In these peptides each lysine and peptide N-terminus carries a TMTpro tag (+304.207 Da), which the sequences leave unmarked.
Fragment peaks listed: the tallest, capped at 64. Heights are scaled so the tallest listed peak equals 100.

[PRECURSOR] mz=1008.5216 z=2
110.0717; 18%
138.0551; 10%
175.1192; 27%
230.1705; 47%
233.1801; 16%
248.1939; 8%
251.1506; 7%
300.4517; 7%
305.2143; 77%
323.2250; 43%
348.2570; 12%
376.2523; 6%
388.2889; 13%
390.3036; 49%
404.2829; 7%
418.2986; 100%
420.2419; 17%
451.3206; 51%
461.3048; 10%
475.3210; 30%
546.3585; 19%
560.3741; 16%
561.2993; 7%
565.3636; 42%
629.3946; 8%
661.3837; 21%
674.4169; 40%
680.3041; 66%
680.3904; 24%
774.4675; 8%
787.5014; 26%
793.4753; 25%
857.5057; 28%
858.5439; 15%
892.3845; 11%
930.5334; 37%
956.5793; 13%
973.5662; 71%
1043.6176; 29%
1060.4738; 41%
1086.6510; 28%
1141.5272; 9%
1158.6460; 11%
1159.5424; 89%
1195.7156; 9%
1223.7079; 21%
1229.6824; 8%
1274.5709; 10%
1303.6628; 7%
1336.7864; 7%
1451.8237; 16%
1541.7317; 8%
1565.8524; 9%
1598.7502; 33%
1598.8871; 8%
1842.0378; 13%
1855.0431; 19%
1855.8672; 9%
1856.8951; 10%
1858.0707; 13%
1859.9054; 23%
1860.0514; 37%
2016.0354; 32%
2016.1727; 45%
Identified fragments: 175.1192 [y1+] | 680.3041 [y6+] | 892.3845 [y8+] | 1060.4738 [y10+] | 1159.5424 [y11+] | 1274.5709 [y12+] | 1541.7317 [y15+] | 1598.7502 [y16+] | 418.2986 [b1+] | 475.3210 [b2+] | 629.3946 [b4+] | 857.5057 [b6+] | 956.5793 [b7+] | 1141.5272 [y11-H2O+] | 390.3036 [a1+] | 2016.0354 [precursor+] | 305.2143 [intact tag]
Proposed sequence: IGPGIDVPAPDMSTGER [99%]
Formula: C80[13C]7H143N21[15N]2O29S | Monoisotopic mass: 2015.0318 Da | Bonds covered: 9 of 16 | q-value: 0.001 | Species: Homo sapiens | Cleavage: one end was not made by the enzyme | Order taken from the database: P3-G4, P8-A9, P10-D11, M12-E16

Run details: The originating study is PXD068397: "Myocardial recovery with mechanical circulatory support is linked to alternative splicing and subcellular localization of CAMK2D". This sample is of Homo sapiens origin. For digestion, trypsin was used. For these measurements the instrument was Q Exactive HF-X. Peaks come from MaxQuant's processed lists, in which most multiply charged fragments are given as 1+.